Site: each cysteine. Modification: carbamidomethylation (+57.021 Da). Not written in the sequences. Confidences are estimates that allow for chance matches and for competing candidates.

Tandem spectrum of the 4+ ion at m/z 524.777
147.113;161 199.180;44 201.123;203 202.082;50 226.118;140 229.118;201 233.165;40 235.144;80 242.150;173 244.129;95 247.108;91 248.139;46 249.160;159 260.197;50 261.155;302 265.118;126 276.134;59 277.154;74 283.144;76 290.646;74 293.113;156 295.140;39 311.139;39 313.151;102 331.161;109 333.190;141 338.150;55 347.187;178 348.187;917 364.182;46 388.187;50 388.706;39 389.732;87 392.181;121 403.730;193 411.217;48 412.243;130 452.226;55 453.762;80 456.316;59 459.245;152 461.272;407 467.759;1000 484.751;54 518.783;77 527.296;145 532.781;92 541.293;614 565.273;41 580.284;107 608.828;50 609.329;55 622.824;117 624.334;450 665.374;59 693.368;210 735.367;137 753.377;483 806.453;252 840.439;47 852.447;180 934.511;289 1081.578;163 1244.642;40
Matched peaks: 147.113 y1 +K; 261.155 y2 +N; 348.187 y3 +S; 461.272 y4 +I; 624.334 y5 +Y; 753.377 y6 +E; 852.447 y7 +V; 452.226 b4; 580.284 b5 +Q; 290.646 b5++; 693.368 b6 +I; 347.187 b6++; 806.453 b7 +I; 403.730 b7++; 934.511 b8 +Q; 467.759 b8++; 1081.578 b9 +F; 541.293 b9++; 1244.642 b10 +Y; 622.824 b10++; 244.129 y2-NH3; 331.161 y3-NH3; 735.367 y6-H2O; 459.245 b8-NH3++; 532.781 b9-NH3++; 665.374 a6; 201.123 int IS; 202.082 int SN; 229.118 int VE; 242.150 int QI; 248.139 int QF-CO; 249.160 int YI-CO; 265.118 int EY-CO; 276.134 int QF; 277.154 int YI; 283.144 int FY-CO; 293.113 int EY; 311.139 int FY; 392.181 int YVE
Top hit: KGEHQIIQFYVEYISNK
Reliability: 99%
Modifications: none
Chemical formula: C97H146N24O28
Calculated monoisotopic mass: 2095.0738 Da
Cleavages seen: 13 of 16
Protein match: Peptidase M16 domain protein (Cthe_0986, A3DE39)
Organism: Acetivibrio thermocellus
Observed mass: 2095.079 Da

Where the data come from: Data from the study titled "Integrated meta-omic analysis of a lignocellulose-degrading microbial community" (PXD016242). Experimental condition: organism: SEM1b microbial consortium (Ruminiclostridium thermocellum, Coprothermobacter proteolyticus, Methanothermobacter thermautotrophicus and others); material: cells from culture; medium: spruce cellulose medium; time: 23 h. Proteins were digested with trypsin. Fragmentation: HCD; instrument: Q Exactive.